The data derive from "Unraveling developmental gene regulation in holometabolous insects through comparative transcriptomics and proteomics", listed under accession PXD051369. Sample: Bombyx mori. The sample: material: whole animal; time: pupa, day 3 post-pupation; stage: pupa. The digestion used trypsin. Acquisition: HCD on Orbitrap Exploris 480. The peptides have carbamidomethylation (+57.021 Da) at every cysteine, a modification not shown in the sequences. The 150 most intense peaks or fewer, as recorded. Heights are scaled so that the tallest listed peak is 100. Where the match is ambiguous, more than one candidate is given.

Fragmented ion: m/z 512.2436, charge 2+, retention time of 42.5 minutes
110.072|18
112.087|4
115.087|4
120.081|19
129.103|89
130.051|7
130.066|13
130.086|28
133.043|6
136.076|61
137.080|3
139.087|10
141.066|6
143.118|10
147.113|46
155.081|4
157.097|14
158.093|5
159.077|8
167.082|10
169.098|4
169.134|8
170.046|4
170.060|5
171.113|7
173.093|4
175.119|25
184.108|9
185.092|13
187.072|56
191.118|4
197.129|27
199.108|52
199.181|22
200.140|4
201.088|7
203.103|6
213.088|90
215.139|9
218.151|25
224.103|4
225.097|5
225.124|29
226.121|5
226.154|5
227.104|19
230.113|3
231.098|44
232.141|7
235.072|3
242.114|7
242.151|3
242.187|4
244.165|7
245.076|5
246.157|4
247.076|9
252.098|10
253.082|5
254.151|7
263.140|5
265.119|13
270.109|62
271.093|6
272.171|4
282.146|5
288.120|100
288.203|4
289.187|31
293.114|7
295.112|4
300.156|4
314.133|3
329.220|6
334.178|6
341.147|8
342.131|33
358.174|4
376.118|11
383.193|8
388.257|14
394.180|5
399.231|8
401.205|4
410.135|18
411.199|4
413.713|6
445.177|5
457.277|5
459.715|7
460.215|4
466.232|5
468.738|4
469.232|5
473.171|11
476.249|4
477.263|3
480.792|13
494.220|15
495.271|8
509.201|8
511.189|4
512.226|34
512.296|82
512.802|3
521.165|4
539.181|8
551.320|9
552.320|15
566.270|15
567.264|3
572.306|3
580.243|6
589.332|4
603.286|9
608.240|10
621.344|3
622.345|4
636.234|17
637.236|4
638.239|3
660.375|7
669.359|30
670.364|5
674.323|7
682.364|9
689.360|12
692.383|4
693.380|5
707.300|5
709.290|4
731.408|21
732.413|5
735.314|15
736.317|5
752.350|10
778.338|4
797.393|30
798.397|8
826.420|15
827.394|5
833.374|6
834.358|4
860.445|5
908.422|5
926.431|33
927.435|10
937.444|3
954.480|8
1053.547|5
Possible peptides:
- PEDMYVAAK - 99%
Formula: C45H70N10O15S
Calculated monoisotopic mass: 1022.4743 Da
Intensity explained: 31%
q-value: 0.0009
Protein: Transferrin (692564, O97158)
Protein positions: 76-84
Residues whose order the peaks leave open: none
Ions assigned: y1-H2O at 129.10 | immonium Y at 136.08 | a2 at 199.11 | y1 at 147.11 | y8 at 926.43 | b3 at 342.13 | y3 at 289.19 | y7 at 797.39 | y1-NH3 at 130.09 | y2 at 218.15 | b2 at 227.10 | b5 at 636.23 | y4 at 388.26 | internal-EDM at 376.12 | b4 at 473.17 | a5 at 608.24 | y8 isotope at 927.44 | y5 at 551.32 | y6 at 682.36 | y7 isotope at 798.40 | internal-EDMY at 539.18 | internal-YVA at 334.18 | a4 at 445.18 | y8-H2O at 908.42 | internal-MYV at 394.18 | y2-H2O at 200.14 | b5 isotope at 637.24 | immonium Y isotope at 137.08 | internal-VAA at 242.15 | b5 2nd isotope at 638.24 | a3 at 314.13